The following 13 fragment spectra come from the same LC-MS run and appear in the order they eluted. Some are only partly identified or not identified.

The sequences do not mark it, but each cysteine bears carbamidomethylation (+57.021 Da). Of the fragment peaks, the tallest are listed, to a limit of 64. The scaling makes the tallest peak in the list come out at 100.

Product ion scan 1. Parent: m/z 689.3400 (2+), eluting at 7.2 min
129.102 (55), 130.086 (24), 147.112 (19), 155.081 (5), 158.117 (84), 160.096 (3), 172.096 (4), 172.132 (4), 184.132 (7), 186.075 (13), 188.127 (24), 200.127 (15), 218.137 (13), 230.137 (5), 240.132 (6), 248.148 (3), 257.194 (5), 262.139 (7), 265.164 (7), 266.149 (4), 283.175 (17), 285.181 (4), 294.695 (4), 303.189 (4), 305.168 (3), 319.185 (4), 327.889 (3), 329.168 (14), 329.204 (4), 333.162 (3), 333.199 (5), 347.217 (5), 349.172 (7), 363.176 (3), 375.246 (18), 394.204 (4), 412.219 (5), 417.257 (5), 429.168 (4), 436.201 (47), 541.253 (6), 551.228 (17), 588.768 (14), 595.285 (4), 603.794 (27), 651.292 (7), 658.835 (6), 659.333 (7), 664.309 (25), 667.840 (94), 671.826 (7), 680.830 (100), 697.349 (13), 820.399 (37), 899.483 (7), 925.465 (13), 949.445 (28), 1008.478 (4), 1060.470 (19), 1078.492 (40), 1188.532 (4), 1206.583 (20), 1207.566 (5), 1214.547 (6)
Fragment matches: 680.830 precursor-NH3^2+; 129.102 y1-H2O; 436.201 y4; 1078.492 y10; 820.399 y8; 949.445 y9; 603.794 y11^2+; 664.309 y6; 130.086 y1-NH3; 1206.583 y11; 1060.470 y10-H2O; 147.112 y1; 551.228 y5; 283.175 b2-NH3; 925.465 b8-NH3; 697.349 b6-NH3; 262.139 y2; 349.172 y3; 1214.547 b11-NH3; 412.219 b3-NH3; 595.285 y11-NH3^2+
Likeliest peptide: (+43.01)-KKEEGVIDSSDK
Assignment confidence: 0.99
Other contenders: none

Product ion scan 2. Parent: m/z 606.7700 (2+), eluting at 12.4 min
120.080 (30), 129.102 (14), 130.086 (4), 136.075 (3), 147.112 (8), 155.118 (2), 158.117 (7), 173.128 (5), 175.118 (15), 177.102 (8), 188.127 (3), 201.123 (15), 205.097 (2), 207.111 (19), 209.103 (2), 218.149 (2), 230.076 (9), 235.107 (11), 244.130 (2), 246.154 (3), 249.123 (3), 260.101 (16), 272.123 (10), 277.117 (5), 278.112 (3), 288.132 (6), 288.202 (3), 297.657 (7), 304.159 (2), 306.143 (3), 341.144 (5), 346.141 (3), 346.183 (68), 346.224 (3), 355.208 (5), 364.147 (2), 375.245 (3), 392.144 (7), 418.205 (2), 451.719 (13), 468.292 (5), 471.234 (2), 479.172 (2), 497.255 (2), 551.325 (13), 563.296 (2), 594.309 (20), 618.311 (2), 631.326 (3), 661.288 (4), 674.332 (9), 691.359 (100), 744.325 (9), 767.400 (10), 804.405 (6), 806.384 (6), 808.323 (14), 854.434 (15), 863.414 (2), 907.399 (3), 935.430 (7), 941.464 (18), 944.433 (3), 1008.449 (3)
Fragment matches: 691.359 y6; 346.183 y6^2+; 120.080 immonium F; 594.309 y5; 260.101 b2-H2O; 175.118 y1; 674.332 y6-NH3; 297.657 y5^2+; 392.144 internal FED; 935.430 y8; 806.384 y7; 277.117 internal FE; 278.112 b2; 246.154 y2; 249.123 internal FE-CO; 209.103 internal HA; 497.255 y4
Likeliest peptide: (+43.01)-SFEDPPNHAR
Assignment confidence: 0.99
Other contenders: none

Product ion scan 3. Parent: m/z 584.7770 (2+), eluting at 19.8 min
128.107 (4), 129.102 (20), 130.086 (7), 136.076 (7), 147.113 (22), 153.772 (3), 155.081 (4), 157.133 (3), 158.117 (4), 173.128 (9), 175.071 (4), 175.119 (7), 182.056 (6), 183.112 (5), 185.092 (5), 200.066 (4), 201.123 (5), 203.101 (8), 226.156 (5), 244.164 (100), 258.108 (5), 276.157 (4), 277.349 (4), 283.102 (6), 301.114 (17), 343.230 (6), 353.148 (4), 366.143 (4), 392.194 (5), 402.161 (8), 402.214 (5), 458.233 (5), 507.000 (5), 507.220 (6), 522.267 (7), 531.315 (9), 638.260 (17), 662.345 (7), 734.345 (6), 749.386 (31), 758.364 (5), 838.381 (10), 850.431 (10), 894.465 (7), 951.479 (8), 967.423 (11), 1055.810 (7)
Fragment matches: 244.164 y2; 749.386 y7; 147.113 y1; 129.102 y1-H2O; 301.114 b3-H2O; 850.431 y8; 531.315 y5; 402.161 b4-H2O; 203.101 internal TT; 951.479 y9; 662.345 y6; 130.086 y1-NH3; 343.230 y3; 226.156 y2-H2O; 185.092 internal TT-H2O; 200.066 b2-H2O
Likeliest peptide: (+43.01)-SSTTSMTSVPK
Assignment confidence: 0.99
Other contenders: none

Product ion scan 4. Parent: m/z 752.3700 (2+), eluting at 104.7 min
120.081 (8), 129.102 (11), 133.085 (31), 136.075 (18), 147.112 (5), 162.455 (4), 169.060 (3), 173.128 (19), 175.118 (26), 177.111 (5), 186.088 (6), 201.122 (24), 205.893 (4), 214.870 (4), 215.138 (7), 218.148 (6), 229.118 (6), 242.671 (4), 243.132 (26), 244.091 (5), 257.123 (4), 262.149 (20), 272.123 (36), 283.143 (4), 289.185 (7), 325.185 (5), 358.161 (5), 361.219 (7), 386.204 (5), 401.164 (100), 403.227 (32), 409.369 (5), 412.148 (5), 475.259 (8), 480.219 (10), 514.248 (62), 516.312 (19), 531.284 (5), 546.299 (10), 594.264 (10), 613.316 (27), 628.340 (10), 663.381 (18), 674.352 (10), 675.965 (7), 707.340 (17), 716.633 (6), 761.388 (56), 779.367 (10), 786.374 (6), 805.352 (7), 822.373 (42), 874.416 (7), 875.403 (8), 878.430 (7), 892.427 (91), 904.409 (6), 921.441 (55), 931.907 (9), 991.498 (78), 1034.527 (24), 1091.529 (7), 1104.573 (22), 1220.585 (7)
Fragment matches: 892.427 y8; 991.498 y9; 761.388 y7; 175.118 y1; 243.132 a2; 1104.573 y10; 262.149 y2; 674.352 y6; 546.299 y5; 475.259 y4; 875.403 y8-NH3; 874.416 y8-H2O; 361.219 y3
Likeliest peptide: (+42.01)-DIELVMSQANVSR
Assignment confidence: 0.99
Other contenders: none

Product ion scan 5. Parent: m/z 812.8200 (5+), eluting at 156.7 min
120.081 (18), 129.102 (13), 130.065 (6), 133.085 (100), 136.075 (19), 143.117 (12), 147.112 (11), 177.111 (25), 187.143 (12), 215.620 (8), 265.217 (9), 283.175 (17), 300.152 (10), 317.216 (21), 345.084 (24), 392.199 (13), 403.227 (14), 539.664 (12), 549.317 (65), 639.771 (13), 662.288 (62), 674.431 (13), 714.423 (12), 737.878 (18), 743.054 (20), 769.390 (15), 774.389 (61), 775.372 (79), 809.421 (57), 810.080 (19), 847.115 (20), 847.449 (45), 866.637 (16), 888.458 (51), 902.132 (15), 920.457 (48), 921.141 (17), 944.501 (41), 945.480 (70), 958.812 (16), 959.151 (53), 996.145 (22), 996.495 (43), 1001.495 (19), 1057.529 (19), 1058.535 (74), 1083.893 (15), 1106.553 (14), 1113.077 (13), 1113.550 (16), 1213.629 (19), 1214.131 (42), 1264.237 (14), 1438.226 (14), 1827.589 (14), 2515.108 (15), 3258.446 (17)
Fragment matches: 775.372 b6; 945.480 b8; 549.317 y10^2+; 662.288 b5; 809.421 y22^3+; 888.458 b7; 847.449 y23^3+ M+1; 1214.131 y22^2+ M+1; 317.216 y3; 847.115 y23^3+; 1213.629 y22^2+; 136.075 immonium Y; 1001.495 y27^3+; 120.081 immonium F; 1113.550 y20^2+; 958.812 y26^3+; 129.102 y1-H2O; 147.112 y1
Likeliest peptide: RN(+0.98)DFQLIGIQDGYLSLLQDSGEVREDLRLPEGDLGK
Assignment confidence: 0.50
Other contenders: RNDFQ(+0.98)LIGIQDGYLSLLQDSGEVREDLRLPEGDLGK - 0.35
The peaks do not settle the modification site.

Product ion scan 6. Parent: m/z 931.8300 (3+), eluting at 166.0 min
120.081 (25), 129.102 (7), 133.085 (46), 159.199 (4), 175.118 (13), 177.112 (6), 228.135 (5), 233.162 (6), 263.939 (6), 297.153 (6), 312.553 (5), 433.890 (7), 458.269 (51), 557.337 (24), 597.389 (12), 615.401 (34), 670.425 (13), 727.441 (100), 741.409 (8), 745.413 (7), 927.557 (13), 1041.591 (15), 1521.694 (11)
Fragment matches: 727.441 y7; 458.269 y4; 120.081 immonium F; 557.337 y5; 1041.591 y10; 670.425 y6; 175.118 y1; 927.557 y9; 745.413 b7; 228.135 internal LN
Likeliest peptide: FGLNTVLTTDNSDLFINSIGIVPSVR at M+1
Assignment confidence: 0.85
Other contenders: none

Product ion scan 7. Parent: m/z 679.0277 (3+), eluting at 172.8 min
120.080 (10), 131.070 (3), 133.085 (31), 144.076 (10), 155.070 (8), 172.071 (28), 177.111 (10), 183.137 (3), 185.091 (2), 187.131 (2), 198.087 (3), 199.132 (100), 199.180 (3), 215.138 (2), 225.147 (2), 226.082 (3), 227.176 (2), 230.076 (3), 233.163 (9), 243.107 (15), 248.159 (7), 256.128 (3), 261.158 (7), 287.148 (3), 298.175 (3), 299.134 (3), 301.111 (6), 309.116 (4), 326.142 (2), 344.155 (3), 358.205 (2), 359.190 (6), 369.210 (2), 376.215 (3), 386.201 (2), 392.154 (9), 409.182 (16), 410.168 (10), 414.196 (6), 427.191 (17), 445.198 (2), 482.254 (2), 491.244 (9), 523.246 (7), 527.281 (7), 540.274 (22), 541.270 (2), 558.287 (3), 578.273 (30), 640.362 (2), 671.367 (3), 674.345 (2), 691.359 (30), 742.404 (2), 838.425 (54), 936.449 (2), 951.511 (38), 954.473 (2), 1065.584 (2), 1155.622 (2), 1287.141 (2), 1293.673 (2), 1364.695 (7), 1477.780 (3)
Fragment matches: 838.425 y7; 951.511 y8; 691.359 y6; 578.273 y5; 172.071 b1; 540.274 b5-H2O; 427.191 b4-H2O; 243.107 b2; 144.076 a1; 120.080 immonium F; 233.163 internal IF-CO; 491.244 y4; 1364.695 y12; 248.159 y2; 261.158 internal IF; 414.196 internal IADN; 301.111 internal ADN; 359.190 y3-NH3; 376.215 y3; 671.367 b6; 558.287 b5; 199.180 internal II-CO; 1477.780 y13; 230.076 internal DN; 344.155 b3; 226.082 b2-NH3; 742.404 b7; 1293.673 y11; 215.138 internal TI; 358.205 y3-H2O; 326.142 b3-H2O; 227.176 internal II; 445.198 b4
Likeliest peptide: (+43.01)-QATTIIADNIIFLSDQTK
Assignment confidence: 0.99
Other contenders: none

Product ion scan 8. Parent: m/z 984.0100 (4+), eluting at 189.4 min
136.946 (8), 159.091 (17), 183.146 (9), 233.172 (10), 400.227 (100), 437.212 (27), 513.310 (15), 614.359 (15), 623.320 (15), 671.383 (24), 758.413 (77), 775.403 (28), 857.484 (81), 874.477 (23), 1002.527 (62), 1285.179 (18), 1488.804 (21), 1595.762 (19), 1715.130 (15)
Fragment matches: 400.227 y3; 857.484 y8; 758.413 y7; 1002.527 b10; 775.403 b8; 437.212 b4; 671.383 y6; 874.477 b9; 159.091 immonium W; 614.359 y5; 513.310 y4; 623.320 b12^2+
Likeliest peptide: HEGLPGLAVQWGAIGDVGILVETMSTNDTIVSGTLPQR at M+1
Assignment confidence: 0.90
Other contenders: none

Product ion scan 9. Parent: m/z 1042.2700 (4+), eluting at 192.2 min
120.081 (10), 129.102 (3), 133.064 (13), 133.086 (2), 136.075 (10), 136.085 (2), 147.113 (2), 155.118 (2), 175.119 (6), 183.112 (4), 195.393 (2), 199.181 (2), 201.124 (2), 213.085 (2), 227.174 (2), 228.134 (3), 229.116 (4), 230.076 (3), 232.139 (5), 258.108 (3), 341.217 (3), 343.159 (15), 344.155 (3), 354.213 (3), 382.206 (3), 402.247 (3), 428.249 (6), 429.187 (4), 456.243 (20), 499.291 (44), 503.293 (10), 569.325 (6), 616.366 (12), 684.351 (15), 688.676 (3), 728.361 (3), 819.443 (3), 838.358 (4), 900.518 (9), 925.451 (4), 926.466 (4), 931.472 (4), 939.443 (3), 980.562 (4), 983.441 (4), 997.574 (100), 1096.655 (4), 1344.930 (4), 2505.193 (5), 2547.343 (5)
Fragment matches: 997.574 y11; 499.291 y11^2+; 456.243 b4; 343.159 b3; 684.351 b6; 616.366 y6; 136.075 immonium Y; 503.293 y5; 120.081 immonium F; 900.518 y10; 428.249 a4; 569.325 b5; 175.119 y1; 232.139 y2; 1096.655 y12; 229.116 b2; 925.451 b9; 980.562 y11-NH3; 230.076 internal DN; 341.217 internal NLI; 402.247 y4; 228.134 internal NL; 382.206 internal PGGGI; 213.085 internal DP; 201.124 a2; 199.181 internal LI-CO; 227.174 internal LI
Likeliest peptide: IDNLIDPGSPFLELSQFAGYQLYDNEEVPGGGIITGIGR at M+1
Assignment confidence: 0.55
Other contenders: IDNLIDPGSPFLELSQFAGYQLYDN(+0.98)EEVPGGGIITGIGR - 0.15; IDNLIDPGSPFLELSQFAGYQ(+0.98)LYDNEEVPGGGIITGIGR - 0.10; IDNLIDPGSPFLELSQ(+0.98)FAGYQLYDNEEVPGGGIITGIGR - 0.10

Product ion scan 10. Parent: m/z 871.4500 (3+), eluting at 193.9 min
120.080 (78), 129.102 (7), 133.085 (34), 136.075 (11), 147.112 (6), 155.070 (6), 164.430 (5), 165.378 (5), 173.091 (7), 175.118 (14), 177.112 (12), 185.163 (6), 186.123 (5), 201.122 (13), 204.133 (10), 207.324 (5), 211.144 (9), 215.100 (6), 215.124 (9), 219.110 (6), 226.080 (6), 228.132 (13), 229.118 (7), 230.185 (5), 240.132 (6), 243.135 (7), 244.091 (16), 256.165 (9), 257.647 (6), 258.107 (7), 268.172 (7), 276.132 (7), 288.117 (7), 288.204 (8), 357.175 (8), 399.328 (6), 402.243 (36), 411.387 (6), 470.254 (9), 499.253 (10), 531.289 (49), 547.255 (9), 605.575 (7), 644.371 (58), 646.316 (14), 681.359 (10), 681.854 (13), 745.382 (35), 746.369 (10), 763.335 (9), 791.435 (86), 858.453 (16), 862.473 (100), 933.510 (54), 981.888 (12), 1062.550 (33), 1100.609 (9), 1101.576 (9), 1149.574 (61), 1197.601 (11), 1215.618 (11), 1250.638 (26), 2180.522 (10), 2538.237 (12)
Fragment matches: 862.473 y7; 791.435 y6; 120.080 immonium F; 1149.574 y10; 644.371 y5; 933.510 y8; 531.289 y4; 402.243 y3; 745.382 b7; 1062.550 y9; 1250.638 y11; 244.091 internal QD; 175.118 y1; 646.316 b6; 228.132 internal VQ; 1197.601 b11-NH3; 499.253 b5; 1100.609 b10; 256.165 b3; 288.204 y2; 357.175 internal LEN; 288.117 internal SEA; 129.102 a2; 219.110 internal AF
Likeliest peptide: VGVQDFVLLENFTSEAAFIENLR at M+1
Assignment confidence: 0.80
Other contenders: VGVQDFVLLEN(+0.98)FTSEAAFIENLR - 0.10
A deamidated peptide is hard to tell from a heavier isotope of the unmodified one.

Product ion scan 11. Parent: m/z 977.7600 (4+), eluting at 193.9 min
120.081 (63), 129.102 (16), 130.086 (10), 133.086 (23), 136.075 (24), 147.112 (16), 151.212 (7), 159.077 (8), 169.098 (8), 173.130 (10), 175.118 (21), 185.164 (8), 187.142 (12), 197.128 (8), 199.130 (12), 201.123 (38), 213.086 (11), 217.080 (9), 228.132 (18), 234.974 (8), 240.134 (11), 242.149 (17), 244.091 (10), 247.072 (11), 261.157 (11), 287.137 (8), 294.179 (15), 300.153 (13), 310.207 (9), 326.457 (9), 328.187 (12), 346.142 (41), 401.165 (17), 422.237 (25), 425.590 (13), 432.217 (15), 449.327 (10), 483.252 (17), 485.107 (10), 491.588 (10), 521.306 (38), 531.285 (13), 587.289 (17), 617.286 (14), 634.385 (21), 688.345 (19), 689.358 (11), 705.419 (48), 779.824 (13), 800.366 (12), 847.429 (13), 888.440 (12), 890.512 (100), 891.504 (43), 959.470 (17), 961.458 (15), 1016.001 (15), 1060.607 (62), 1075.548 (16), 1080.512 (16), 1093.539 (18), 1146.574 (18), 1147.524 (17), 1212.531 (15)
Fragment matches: 890.512 y8; 120.081 immonium F; 1060.607 y10; 705.419 y6; 346.142 b3; 521.306 y4; 422.237 y3; 634.385 y5; 228.132 internal VQ; 1146.574 b10; 242.149 internal LQ; 587.289 b5; 147.112 y1; 129.102 y1-H2O; 294.179 y2; 847.429 b7; 300.153 internal LEG; 328.187 internal DVL; 261.157 y4^2+; 247.072 b2; 130.086 y1-NH3; 244.091 internal EN; 197.128 internal PV
Likeliest peptide: MDVLQFLEGIPVDENAVHVLVDNNGQGLGQALVQFK at M+1
Assignment confidence: 0.65
Other contenders: MDVLQFLEGIPVDENAVHVLVDNN(+0.98)GQGLGQALVQFK - 0.15
A deamidated peptide is hard to tell from a heavier isotope of the unmodified one.

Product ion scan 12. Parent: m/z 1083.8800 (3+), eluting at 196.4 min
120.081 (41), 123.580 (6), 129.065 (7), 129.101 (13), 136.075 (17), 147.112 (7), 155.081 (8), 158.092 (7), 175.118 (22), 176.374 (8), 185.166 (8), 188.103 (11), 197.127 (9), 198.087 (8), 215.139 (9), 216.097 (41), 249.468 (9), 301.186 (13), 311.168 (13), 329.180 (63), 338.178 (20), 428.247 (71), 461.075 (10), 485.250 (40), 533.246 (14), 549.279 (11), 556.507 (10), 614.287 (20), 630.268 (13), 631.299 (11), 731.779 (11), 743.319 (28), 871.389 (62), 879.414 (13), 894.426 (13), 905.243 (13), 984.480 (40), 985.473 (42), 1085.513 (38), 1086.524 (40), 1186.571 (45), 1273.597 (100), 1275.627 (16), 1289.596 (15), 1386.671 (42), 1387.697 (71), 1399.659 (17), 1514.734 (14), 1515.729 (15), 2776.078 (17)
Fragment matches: 1273.597 y10; 428.247 b4; 329.180 b3; 871.389 y6; 1186.571 y9; 1386.671 y11; 216.097 b2; 120.081 immonium F; 984.480 y7; 1086.524 y8 M+1; 485.250 y3; 1085.513 y8; 743.319 y5; 175.118 y1; 338.178 y2; 614.287 y4; 136.075 immonium Y; 1515.729 y12 M+1; 1514.734 y12; 311.168 b3-H2O; 301.186 a3; 188.103 a2; 197.127 internal TL-H2O; 215.139 internal TL; 198.087 b2-H2O; 158.092 y1-NH3
Likeliest peptide: NTLVVSFVDLEQFNQQLSTTIQEEFYR at M+1
Assignment confidence: 0.70
Other contenders: NTLVVSFVDLEQFN(+0.98)QQLSTTIQEEFYR - 0.05; NTLVVSFVDLEQFNQ(+0.98)QLSTTIQEEFYR - 0.05

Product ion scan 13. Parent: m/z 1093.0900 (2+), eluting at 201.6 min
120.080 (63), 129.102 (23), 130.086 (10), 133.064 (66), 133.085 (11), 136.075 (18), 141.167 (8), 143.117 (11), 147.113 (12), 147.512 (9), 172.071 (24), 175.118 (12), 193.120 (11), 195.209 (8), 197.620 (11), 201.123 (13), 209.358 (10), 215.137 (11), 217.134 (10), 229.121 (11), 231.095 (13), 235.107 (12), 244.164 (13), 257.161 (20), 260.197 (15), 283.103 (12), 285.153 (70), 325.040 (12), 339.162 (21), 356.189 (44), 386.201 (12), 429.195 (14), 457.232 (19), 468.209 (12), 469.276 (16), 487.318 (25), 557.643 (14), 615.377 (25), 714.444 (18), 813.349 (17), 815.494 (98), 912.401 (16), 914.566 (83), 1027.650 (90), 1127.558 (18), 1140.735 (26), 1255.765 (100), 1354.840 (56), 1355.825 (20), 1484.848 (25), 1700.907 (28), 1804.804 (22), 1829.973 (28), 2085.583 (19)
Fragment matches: 1255.765 y11; 815.494 y7; 1027.650 y9; 914.566 y8; 285.153 b3; 1354.840 y12; 356.189 b4; 1140.735 y10; 487.318 y4; 615.377 y5; 172.071 b2; 129.102 y1-H2O; 339.162 b4-NH3; 257.161 a3; 714.444 y6; 469.276 internal QNLL; 912.401 b9-NH3; 260.197 y2; 429.195 internal IAED; 201.123 internal VT; 231.095 internal TE; 147.113 y1; 468.209 b5-NH3; 130.086 y1-NH3
Likeliest peptide: GNIAEDTEVDILVTVQNLLK at M+1
Assignment confidence: 0.90
Other contenders: none

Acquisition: The sample was obtained from Homo sapiens. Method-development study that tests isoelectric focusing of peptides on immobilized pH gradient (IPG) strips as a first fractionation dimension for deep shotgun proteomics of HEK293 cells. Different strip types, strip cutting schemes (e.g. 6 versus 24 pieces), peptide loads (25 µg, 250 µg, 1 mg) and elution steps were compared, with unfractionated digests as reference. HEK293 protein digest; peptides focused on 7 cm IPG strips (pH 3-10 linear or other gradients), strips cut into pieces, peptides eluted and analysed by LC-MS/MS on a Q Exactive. Sample details: run type: fraction series; strain: HEK293; material: cells; dose: 1 mg peptide; fraction: 02. Digest: trypsin. These are HCD spectra.